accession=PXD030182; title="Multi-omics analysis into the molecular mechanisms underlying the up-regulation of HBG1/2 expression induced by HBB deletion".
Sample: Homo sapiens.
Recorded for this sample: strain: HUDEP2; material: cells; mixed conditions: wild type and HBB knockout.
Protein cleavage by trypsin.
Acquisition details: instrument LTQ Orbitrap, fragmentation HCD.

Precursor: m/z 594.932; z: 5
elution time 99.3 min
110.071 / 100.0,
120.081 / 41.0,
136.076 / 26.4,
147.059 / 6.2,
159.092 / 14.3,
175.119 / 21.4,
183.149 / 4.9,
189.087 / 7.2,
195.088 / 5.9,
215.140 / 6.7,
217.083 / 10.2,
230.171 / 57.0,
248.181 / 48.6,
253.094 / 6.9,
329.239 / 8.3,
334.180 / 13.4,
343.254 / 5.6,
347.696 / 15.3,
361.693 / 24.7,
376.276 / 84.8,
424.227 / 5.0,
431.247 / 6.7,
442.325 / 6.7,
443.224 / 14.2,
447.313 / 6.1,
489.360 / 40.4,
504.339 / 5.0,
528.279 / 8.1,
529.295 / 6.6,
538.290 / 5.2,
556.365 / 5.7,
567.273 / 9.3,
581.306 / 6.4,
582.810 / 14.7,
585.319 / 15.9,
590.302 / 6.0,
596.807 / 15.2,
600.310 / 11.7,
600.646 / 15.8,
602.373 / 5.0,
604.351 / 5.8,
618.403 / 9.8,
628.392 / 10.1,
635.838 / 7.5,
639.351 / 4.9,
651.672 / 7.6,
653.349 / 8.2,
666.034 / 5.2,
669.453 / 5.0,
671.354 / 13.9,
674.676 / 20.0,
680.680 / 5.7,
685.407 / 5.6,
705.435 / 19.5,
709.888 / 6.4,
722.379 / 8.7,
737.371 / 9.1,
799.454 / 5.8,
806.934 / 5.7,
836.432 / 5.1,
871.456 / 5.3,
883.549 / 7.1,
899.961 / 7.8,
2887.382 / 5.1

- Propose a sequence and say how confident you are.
    (+229.16)-SNPGHYLGHLIGHEGPGSLLSELK(+229.16) 99%

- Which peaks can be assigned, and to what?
  110.071 -> H immonium | 136.076 -> Y immonium | 189.087 -> SE-CO internal | 195.088 -> GH internal | 217.083 -> SE internal | 230.171 -> intact tag | 361.693 -> b5++ | 376.276 -> y1 | 431.247 -> b2 | 443.224 -> b6++ | 489.360 -> y2 | 528.279 -> b8++ | 538.290 -> b13+++ | 581.306 -> b14+++ | 585.319 -> b4 | 596.807 -> b9++ | 600.310 -> b15+++ | 600.646 -> b15+++ 13C | 618.403 -> y3 | 651.672 -> b17+++ | 653.349 -> b10++ | 680.680 -> b18+++ | 705.435 -> y4 | 709.888 -> b11++ | 722.379 -> b5 | 806.934 -> b13++ | 871.456 -> b14++ | 899.961 -> b15++

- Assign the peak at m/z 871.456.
  The signal at m/z 871.456 is annotated b14++: the first 14 residues (SNPGHYLGHLIGHE), charge 2+.